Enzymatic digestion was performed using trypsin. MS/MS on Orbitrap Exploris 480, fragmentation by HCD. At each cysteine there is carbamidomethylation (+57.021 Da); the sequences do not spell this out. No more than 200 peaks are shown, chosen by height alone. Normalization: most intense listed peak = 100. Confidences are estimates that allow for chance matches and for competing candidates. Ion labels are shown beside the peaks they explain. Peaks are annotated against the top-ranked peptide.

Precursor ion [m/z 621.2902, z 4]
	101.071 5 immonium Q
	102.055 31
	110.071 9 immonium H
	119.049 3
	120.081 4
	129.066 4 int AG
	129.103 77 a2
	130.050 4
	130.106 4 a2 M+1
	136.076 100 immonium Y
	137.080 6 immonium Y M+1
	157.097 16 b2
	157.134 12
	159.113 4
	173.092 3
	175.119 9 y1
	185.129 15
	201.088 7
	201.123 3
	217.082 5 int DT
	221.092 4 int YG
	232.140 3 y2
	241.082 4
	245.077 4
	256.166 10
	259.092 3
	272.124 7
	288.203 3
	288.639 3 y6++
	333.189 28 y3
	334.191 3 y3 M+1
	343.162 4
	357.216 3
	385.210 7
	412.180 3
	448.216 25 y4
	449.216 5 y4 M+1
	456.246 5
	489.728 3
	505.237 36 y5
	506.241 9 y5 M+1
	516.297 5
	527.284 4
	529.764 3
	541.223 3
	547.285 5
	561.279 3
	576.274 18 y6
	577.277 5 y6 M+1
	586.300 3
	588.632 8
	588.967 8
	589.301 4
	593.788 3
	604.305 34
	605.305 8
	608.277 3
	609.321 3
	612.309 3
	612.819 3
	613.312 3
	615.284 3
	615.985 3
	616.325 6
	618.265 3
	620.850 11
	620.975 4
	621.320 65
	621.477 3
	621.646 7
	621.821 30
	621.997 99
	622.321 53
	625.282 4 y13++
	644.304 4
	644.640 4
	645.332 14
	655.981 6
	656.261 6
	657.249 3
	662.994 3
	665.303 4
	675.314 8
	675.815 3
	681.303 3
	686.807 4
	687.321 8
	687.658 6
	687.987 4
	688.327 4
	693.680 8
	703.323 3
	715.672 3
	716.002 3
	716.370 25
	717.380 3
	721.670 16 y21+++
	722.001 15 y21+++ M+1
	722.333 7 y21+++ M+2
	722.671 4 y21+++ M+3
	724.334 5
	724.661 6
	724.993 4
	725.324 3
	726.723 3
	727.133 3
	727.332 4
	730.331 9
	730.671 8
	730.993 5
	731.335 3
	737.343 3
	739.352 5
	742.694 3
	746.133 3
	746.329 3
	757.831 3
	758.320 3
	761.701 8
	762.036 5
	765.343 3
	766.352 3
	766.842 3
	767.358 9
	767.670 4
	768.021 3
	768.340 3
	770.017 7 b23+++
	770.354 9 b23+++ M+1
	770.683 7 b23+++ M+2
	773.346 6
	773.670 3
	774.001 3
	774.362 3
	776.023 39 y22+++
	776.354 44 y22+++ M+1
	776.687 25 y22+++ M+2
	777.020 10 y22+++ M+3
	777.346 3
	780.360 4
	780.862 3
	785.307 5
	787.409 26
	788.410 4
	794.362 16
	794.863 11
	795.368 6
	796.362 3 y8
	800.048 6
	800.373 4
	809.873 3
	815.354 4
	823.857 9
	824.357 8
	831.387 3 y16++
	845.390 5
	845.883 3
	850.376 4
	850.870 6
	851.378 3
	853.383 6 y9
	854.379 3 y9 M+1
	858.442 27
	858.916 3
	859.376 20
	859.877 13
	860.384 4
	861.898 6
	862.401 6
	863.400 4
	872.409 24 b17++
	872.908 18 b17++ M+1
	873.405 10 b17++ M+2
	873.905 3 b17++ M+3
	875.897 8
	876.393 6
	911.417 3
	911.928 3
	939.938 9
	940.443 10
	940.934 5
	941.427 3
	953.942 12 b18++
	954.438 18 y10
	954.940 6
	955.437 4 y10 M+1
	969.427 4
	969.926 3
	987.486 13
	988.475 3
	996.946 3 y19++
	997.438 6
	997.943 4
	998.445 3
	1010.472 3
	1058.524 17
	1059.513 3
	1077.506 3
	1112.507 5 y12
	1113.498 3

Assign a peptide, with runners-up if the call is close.
GVYGIDTDRQQHGTTGGYAGDTGR, 0.99

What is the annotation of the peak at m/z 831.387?
m/z: 831.387 | Ion: y16++ | Description: the last 16 residues (RQQHGTTGGYAGDTGR), charge 2+

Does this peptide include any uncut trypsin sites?
n = 1; after R9.

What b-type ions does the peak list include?
b2, b17, b18 and b23.